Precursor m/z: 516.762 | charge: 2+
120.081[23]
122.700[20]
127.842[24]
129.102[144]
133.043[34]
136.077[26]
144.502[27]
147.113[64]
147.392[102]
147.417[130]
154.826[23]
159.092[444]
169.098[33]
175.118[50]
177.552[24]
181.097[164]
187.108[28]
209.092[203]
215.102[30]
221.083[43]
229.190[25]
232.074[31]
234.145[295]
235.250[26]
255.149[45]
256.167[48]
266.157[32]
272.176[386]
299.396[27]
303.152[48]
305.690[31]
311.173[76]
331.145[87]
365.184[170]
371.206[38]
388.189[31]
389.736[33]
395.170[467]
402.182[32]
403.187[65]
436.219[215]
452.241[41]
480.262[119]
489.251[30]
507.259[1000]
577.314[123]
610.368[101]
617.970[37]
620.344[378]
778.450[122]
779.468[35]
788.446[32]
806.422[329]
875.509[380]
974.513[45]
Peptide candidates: {"EPWIAAMSK": "very strong"}
Backbone bonds with an ion: 8 of 8
Protein: Cap-specific mRNA (nucleoside-2'-O-)-methyltransferase 1 (LOC113498702, A0A7E5W1W8)
Residues: 848-856
Species: Trichoplusia ni
Neutral mass: 1031.509 Da
Interpreted peaks:
| m/z | ion |
|---|---|
| 147.113 | y1 |
| 234.145 | y2 |
| 365.184 | y3 |
| 436.219 | y4 |
| 507.259 | y5 |
| 620.344 | y6 |
| 806.422 | y7 |
| 452.241 | y8(2+) |
| 129.102 | y1-H2O |
| 489.251 | y5-H2O |
| 209.092 | b2-H2O |
| 395.170 | b3-H2O |
| 256.167 | int(IAA) |
| 371.206 | int(WIA) |
| 159.092 | immonium W |

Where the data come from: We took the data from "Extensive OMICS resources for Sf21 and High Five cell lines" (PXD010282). The study's record names Spodoptera frugiperda and Trichoplusia ni. The sample: strain: High Five; material: cells; extract: tryptic peptides, high pH reversed-phase prefractionated; method: MaxQuant Andromeda peak list, HCD FTMS. Proteins were digested with trypsin. The peak lists were processed by MaxQuant, which moves fragments of known charge to their 1+ m/z.